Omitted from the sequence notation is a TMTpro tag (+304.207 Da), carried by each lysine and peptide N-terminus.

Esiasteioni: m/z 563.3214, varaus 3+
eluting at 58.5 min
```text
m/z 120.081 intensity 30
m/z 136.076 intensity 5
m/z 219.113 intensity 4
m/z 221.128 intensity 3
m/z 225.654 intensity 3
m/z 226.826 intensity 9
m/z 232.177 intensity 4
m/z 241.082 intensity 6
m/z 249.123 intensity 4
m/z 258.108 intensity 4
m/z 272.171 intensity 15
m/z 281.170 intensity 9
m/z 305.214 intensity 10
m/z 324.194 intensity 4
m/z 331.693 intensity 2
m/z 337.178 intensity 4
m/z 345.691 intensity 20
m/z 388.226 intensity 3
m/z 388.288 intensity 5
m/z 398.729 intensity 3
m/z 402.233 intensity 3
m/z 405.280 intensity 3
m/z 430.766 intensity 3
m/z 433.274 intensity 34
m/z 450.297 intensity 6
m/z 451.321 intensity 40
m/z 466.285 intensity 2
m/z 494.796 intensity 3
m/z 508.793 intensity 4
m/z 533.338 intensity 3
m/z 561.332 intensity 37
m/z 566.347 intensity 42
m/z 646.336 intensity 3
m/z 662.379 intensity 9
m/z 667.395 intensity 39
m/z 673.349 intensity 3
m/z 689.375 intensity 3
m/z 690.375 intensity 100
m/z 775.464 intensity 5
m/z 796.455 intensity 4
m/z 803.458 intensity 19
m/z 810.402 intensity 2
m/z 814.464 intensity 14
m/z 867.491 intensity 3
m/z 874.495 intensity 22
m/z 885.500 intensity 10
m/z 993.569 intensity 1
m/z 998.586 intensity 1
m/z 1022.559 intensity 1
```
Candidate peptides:
* QQEIAFTDK, probability 99%
Modified residues: only the fixed ones | Molecular formula: C63[13C]14H124N14[15N]4O23 | Explained intensity: 79% | Measured neutral mass: 1686.942 Da | Residues the ladder does not order: none
Interpreted peaks: immonium F (120.081), int AF (219.113), int FT-CO (221.128), int FT (249.123), int QE (258.108), cleaved tag (305.214), y4-H2O^2+ (398.729), a1 (405.280), b1 (433.274), y1 (451.321), a2 (533.338), b2 (561.332), y2 (566.347), a3 (662.379), y3 (667.395), b3-NH3 (673.349), b3 (690.375), a4 (775.464), y4-H2O (796.455), b4 (803.458), y4 (814.464), y5-H2O (867.491), b5 (874.495), y5 (885.500), y6 (998.586)

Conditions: Cleavage enzyme: trypsin. Data acquired on Orbitrap Fusion Lumos.